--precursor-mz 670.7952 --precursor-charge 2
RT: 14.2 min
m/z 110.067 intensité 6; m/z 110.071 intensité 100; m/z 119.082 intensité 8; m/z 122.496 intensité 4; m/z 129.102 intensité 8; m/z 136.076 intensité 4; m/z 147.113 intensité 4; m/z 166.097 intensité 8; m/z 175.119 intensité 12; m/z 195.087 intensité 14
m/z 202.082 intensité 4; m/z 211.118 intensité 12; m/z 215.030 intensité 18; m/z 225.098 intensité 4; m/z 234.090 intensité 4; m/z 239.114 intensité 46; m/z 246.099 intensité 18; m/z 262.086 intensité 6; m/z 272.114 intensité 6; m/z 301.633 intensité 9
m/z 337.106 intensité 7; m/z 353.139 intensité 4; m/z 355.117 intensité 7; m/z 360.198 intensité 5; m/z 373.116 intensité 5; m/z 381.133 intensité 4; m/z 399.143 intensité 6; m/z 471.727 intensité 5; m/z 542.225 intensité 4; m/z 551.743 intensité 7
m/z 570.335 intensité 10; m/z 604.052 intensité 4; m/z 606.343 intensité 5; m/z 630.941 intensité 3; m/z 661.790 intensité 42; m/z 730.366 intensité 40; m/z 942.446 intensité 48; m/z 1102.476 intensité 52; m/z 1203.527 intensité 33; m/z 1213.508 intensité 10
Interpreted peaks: 175.119 is y(1) | 360.198 is y(3) | 570.335 is y(5) | 730.366 is y(6) | 942.446 is y(8) | 471.727 is y(8)^2 | 1102.476 is y(9) | 551.743 is y(9)^2 | 1203.527 is y(10) | 239.114 is b(2) | 399.143 is b(3) | 381.133 is b(3)-H2O | 211.118 is a(2) | 661.790 is precursor-H2O^2 | 234.090 is int(TC(+57.02)-CO) | 262.086 is int(TC(+57.02)) | 373.116 is int(C(+57.02)PD) | 110.071 is H immonium
Best hit: HTC(+57.02)PDC(+57.02)PIANR 0.99
Modified residues: carbamidomethylation on C3 and carbamidomethylation on C6
Chemical formula: C53H85N19O18S2
Calculated monoisotopic mass: 1339.5761 Da
Explained intensity: 73%
Bond coverage: 7 of 10
Measured neutral mass: 1339.576 Da
Cleavage: one end was not made by the enzyme

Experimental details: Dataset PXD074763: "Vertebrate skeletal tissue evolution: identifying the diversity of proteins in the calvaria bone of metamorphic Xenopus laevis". In terms of species, the sample is from Xenopus laevis. Recorded for this sample: material: calvaria bone (frontoparietal); time: stage NF60 (metamorphic tadpole). Digestion of the proteins employed trypsin. Instrument used: Q Exactive HF-X. Fragmentation used: HCD.